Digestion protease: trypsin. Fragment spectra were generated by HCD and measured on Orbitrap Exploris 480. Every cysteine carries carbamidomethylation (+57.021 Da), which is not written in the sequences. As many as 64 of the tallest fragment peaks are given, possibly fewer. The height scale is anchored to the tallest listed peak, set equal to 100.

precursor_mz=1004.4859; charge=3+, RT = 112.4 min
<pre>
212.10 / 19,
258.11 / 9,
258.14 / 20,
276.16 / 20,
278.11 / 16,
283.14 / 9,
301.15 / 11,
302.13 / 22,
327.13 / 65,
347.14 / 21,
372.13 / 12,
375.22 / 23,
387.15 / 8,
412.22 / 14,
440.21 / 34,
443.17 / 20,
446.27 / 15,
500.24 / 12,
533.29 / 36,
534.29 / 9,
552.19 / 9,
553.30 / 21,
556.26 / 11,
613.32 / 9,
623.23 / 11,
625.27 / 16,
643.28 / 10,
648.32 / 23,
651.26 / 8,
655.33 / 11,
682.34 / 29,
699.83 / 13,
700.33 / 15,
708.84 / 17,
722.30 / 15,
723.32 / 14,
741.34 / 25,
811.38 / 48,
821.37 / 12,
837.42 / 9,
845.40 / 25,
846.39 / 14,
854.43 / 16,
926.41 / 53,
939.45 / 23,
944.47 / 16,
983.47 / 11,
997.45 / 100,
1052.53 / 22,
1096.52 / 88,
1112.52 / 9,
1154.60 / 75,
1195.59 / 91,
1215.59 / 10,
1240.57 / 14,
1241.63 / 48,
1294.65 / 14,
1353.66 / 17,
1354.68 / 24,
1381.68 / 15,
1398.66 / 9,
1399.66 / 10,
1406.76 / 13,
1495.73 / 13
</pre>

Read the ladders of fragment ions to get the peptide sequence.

Precursor neutral mass is 3010.436 Da (m/z 1004.4859, charge state 3+).

The y ladder begins at 19.018 (water plus a proton) and is read from the C-terminus:
y2 276.16: +257.14 = possibly E + K, or R + T
y3 375.22: +99.06 = V
y4 446.27: +71.05 = A
y5 533.29: +87.02 = S
y6 648.32: +115.03 = D
y7 811.38: +163.06 = Y
y8 926.41: +115.03 = D
y9 997.45: +71.04 = A
y10 1096.52: +99.07 = V
y11 1195.59: +99.07 = V
y12 1294.65: +99.06 = V
y13 1381.68: +87.03 = S
y14 1495.73: +114.05 = N
From: last y ion; to: whole peptide (MH+); difference: 1515.71 = a gap, not read here

Stepping through the b ions from the N-terminus, beginning from a proton (1.007):
b(n) 302.13: +301.12 = possibly D + W
b(n) 741.34: +439.21 = a gap, not read here
b(n) 854.43: +113.09 = L/I
b(n) 983.47: +129.04 = E
b(n) 1112.52: +129.05 = E
b(n) 1240.57: +128.05 = Q
b(n) 1353.66: +113.09 = L/I

b 1353.66 plus y 1495.73 differs from the neutral mass plus two protons by 163.06 = Y

So far the sequence reads [gap 301.12][gap 439.21]LEEQLYNSVVVADYDSAV[gap 257.14], with masses in place of the unread parts. Mass does not tell L from I, so L stands for either.

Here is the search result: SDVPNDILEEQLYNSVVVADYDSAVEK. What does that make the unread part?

SDV weighs 301.127, for the gap of 301.12.
PNDI weighs 439.207, for the gap of 439.21.
EK weighs 257.138, for the gap of 257.14.
The peptide's calculated mass is 3010.430 Da.

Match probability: 0.99
Annotated peaks:
212.10: internal PN
258.11: internal EQ
258.14: y2-H2O+
276.16: y2+
278.11: internal YN
283.14: internal NSV-H2O
301.15: internal NSV
302.13: b3+
327.13: internal PND
375.22: y3+
440.21: internal PNDI
446.27: y4+
500.24: internal LEEQ
533.29: y5+
553.30: internal PNDIL
648.32: y6+
682.34: y13-H2O++
741.34: b7+
811.38: y7+
854.43: b8+
926.41: y8+
983.47: b9+
997.45: y9+
1096.52: y10+
1112.52: b10+
1195.59: y11+
1240.57: b11+
1294.65: y12+
1353.66: b12+
1381.68: y13+
1495.73: y14+